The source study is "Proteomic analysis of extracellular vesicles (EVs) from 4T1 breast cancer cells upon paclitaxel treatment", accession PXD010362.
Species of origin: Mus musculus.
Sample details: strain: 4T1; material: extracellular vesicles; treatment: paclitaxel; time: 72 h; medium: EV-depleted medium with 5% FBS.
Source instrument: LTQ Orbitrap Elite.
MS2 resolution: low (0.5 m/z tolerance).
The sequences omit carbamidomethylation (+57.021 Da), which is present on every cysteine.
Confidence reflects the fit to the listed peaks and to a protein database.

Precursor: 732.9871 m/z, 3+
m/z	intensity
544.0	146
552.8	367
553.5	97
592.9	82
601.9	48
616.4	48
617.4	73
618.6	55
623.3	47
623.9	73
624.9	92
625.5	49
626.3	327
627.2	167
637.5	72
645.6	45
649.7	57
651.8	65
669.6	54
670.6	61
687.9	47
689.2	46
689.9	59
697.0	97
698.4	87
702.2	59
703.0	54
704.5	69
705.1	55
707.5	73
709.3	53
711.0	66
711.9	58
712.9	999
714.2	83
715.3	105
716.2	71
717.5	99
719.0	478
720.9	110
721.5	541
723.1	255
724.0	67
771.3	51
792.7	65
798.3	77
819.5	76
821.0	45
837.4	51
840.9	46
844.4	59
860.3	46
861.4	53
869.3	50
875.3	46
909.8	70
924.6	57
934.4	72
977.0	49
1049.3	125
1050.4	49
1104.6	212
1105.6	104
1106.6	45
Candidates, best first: unknown